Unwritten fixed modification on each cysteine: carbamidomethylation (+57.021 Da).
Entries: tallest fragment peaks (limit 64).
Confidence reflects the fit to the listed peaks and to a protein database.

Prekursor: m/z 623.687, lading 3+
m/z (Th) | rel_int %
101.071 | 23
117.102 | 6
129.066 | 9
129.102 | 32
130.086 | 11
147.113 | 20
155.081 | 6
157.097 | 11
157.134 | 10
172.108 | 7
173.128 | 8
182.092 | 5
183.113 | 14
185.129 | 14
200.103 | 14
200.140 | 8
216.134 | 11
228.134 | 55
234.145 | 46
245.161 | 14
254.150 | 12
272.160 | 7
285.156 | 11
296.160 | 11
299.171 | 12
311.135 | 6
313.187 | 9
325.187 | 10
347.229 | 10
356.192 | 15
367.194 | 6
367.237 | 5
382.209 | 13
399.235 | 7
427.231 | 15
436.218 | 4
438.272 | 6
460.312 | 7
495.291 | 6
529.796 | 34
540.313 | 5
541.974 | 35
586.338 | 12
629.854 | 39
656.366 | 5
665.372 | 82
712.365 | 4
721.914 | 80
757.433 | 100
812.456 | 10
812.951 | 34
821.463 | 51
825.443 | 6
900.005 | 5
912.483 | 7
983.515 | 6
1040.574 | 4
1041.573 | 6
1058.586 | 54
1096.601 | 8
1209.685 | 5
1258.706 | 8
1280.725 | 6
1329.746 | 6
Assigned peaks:
y1 147.113
y2 234.145
y3 347.229
y4 460.312
y9 1058.586
y9^2+ 529.796
y10^2+ 586.338
y11 1258.706
y11^2+ 629.854
y12 1329.746
y12^2+ 665.372
y13^2+ 721.914
y14^2+ 757.433
y15^2+ 821.463
b2 129.066
b3 228.134
b4 356.192
b5 427.231
b6 540.313
y1-H2O 129.102
y1-NH3 130.086
y2-H2O 216.134
y9-H2O 1040.574
y12-H2O^2+ 656.366
y15-H2O^2+ 812.456
y15-NH3^2+ 812.951
a2 101.071
a3 200.140
a5 399.235
int. GV 157.097
int. AL-CO 157.134
int. QA-CO 172.108
int. AL 185.129
int. QA 200.103
int. LAS-H2O 254.150
int. LAS 272.160
int. GVQ 285.156
int. VQA 299.171
int. QAL 313.187
int. PSREEL 712.365
Peptide: AGVQALASIPSREELLSK (99%)
Modifications: none
Calculated mass: 1868.0367 Da
Intensity explained: 82%
Cleavages seen: 12 of 17
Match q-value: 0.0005
Taxon: Burkholderia thailandensis
Precursor neutral mass: 1868.039 Da
Order taken from the database: A1-G2, P10-E14

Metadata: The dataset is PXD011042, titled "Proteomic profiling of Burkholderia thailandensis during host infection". The study's record names Homo sapiens and Burkholderia thailandensis. Sample conditions: extract: total lysate (input); fraction: gel band 9. Proteins were subjected to digestion with trypsin. Instrument = Q Exactive.